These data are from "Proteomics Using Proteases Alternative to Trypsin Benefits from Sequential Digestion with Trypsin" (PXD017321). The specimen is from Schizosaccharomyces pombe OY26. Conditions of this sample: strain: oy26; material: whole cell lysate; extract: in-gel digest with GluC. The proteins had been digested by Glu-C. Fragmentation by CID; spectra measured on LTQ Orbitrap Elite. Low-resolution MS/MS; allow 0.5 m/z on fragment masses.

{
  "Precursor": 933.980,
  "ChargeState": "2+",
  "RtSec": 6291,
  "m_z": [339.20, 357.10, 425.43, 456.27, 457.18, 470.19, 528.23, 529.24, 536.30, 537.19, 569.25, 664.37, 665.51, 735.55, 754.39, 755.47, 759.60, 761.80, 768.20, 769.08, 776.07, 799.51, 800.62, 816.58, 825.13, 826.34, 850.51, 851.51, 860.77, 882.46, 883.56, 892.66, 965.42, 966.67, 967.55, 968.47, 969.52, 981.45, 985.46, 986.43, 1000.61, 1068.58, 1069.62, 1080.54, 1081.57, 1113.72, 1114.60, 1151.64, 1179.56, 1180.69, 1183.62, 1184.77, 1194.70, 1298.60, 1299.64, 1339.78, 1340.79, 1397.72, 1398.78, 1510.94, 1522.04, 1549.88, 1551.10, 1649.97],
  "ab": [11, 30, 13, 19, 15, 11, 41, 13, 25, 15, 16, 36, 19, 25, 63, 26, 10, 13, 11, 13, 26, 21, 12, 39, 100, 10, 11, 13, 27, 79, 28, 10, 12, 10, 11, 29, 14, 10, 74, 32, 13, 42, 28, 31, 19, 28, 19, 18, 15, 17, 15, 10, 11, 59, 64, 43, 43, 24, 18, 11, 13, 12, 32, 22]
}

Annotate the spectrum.
528.23  y5
754.39  y7 +PE
882.46  y8 +K
1068.58  y9 +W
1183.62  y10 +D
1298.60  y11 +D
1397.72  y12 +V
357.10  b3 +INE
470.19  b4 +L
569.25  b5 +V
799.51  b7 +DD
985.46  b8 +W
1339.78  b11 +KPE
1549.88  b13 +PL
825.13  b14++ +V
339.20  b3-H2O
968.47  b8-NH3
529.24  y5 isotope
755.47  y7 isotope
800.62  b7 isotope
883.56  y8 isotope
969.52  b8-NH3 isotope
986.43  b8 isotope
1069.62  y9 isotope
1184.77  y10 isotope
1340.79  b11 isotope
1398.78  y12 isotope

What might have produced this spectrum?
INELVDDWKPEPLVAE
Confidence: confident

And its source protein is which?
Serine palmitoyltransferase 1 (lcb1, O59682), residues 84 to 99.

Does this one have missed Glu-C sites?
Yes, 1; the enzyme did not cut after E3.

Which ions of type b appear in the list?
b3, b4, b5, b7, b8, b11, b13 and b14.